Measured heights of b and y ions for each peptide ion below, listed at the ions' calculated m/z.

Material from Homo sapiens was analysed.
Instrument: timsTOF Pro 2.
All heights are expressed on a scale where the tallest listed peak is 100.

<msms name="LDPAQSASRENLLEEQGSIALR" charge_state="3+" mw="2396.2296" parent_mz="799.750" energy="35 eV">
<Mz>359.240 472.324 525.267 585.281 612.299 616.378 641.823 698.365 744.436 762.886 873.479 936.992 1002.521 1036.540 1055.512 1085.067 1115.605</Mz>
<intensity>65 47 53 100 33 55 47 73 43 82 49 61 57 46 24 37 40</intensity>
<label>"y3" "y4" "b5" "b11++" "b6" "y6" "b12++" "b13++" "y7" "b14++" "y8" "y17++" "y9" "y19++" "b10" "y20++" "y10"</label>
</msms>

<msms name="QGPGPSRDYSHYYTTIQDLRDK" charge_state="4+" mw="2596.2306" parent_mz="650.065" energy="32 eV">
<Mz>444.251 523.239 531.325 545.299 646.352 708.362 774.410 776.891 855.879 887.495 912.421 1045.470 1089.590 1252.653</Mz>
<intensity>48 99 49 79 75 100 67 24 86 58 76 65 54 42</intensity>
<label>"y7++" "b10++" "y4" "y9++" "y5" "y11++" "y6" "y12++" "b15++" "y7" "b16++" "b10" "y9" "y10"</label>
</msms>

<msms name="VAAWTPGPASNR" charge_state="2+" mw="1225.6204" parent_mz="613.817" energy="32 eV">
<Mz>428.229 544.284 601.305 698.358 799.406 985.485</Mz>
<intensity>71 47 38 100 58 54</intensity>
<label>"b4" "y5" "y6" "y7" "y8" "y9"</label>
</msms>

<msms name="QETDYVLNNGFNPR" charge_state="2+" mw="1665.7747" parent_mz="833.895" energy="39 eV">
<Mz>590.305 637.246 704.347 736.315 818.390 931.474 963.442 1030.543 1281.575 1409.681</Mz>
<intensity>62 55 74 74 98 100 61 23 76 48</intensity>
<label>"y5" "b5" "y6" "b6" "y7" "y8" "b8" "y9" "b11" "y12"</label>
</msms>

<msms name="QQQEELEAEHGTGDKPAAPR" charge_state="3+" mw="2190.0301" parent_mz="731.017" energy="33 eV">
<Mz>553.789 618.310 639.394 718.350 756.352 774.892 839.413 903.935 967.964 969.511</Mz>
<intensity>89 17 56 88 30 100 60 78 68 12</intensity>
<label>"y11++" "y12++" "y6" "y14++" "b6" "y15++" "y16++" "y17++" "y18++" "y10"</label>
</msms>

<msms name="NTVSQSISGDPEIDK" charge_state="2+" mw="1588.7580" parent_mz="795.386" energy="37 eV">
<Mz>315.166 601.319 773.368 860.400 973.484 1275.606</Mz>
<intensity>51 72 69 48 40 100</intensity>
<label>"b3" "y5" "y7" "y8" "y9" "y12"</label>
</msms>

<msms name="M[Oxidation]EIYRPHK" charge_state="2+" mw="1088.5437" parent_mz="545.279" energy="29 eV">
<Mz>277.085 284.172 390.169 537.326 553.233 700.389 709.334 813.473 942.516 943.445</Mz>
<intensity>100 29 63 40 23 56 18 33 35 64</intensity>
<label>"b2" "y2" "b3" "y4" "b4" "y5" "b5" "y6" "y7" "b7"</label>
</msms>

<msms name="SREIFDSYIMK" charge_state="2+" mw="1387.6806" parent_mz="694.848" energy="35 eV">
<Mz>278.153 391.237 641.333 756.360 998.458 1111.542 1145.555 1242.582</Mz>
<intensity>98 100 37 20 97 79 72 65</intensity>
<label>"y2" "y3" "y5" "y6" "b8" "b9" "y9" "b10"</label>
</msms>

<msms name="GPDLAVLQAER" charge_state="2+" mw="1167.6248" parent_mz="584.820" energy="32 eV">
<Mz>270.108 304.162 503.257 553.298 616.341 666.382 715.410 786.447 865.478 899.531 1014.558</Mz>
<intensity>44 65 100 77 73 41 60 54 26 27 35</intensity>
<label>"b3" "y2" "y4" "b6" "y5" "b7" "y6" "y7" "b9" "y8" "y9"</label>
</msms>

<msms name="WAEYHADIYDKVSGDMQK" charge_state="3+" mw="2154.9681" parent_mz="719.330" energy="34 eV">
<Mz>258.124 406.212 642.319 665.292 746.349 764.361 875.889 985.452 1149.500</Mz>
<intensity>71 100 96 94 81 59 94 89 73</intensity>
<label>"b2" "y3" "y11++" "y6" "b12++" "y7" "b15++" "y17++" "b9"</label>
</msms>